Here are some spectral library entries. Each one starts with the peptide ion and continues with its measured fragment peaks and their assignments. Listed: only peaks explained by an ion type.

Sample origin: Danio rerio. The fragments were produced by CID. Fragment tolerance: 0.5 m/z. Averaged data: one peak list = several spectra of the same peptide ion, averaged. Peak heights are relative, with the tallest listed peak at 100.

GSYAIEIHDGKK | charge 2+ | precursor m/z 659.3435
mz 290.2 intens 14 [b3-H2O], mz 332.2 intens 18 [y3], mz 361.2 intens 11 [b4-H2O], mz 379.2 intens 11 [b4], mz 447.4 intens 21 [y4], mz 474.2 intens 14 [b5-H2O], mz 506.0 intens 12 [y9^2+], mz 566.4 intens 10 [y5-H2O]
mz 584.4 intens 28 [y5], mz 587.4 intens 21 [y10^2+], mz 621.4 intens 10 [b6], mz 650.4 intens 100 [parent-H2O^2+], mz 697.4 intens 27 [y6], mz 734.4 intens 9 [b7], mz 826.4 intens 36 [y7], mz 827.6 intens 25 [y7 isotope]
mz 871.6 intens 19 [b8], mz 939.6 intens 27 [y8], mz 986.6 intens 27 [b9], mz 987.6 intens 14 [b9 isotope], mz 1171.6 intens 21 [b11], mz 1172.6 intens 17 [b11 isotope]
Match confidence: near certain